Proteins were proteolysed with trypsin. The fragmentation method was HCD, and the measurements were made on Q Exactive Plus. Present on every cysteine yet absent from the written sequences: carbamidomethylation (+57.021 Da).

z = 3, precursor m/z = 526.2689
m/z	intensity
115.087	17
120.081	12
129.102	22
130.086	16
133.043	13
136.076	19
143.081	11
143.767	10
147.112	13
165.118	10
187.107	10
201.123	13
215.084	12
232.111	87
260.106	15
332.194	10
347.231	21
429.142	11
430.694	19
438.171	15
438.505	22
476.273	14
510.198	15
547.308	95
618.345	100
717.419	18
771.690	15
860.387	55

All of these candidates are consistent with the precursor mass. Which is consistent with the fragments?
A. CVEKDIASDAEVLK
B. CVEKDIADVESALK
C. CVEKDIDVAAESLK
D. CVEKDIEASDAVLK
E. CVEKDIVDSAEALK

C; CVEKDIDVAAESLK. Matching the b and y ions to the spectrum gives 2 for A, 3 for B, 9 for C, 2 for D and 3 for E.

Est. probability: 0.99
What each peak is:
y1: 147.112
y3: 347.231
y4: 476.273
y5: 547.308
y6: 618.345
y7: 717.419
b2: 260.106
b7: 860.387
b7^2+: 430.694
y1-H2O: 129.102
y1-NH3: 130.086
a1: 133.043
a2: 232.111
int. AA-CO: 115.087
int. AA: 143.081
int. SL: 201.123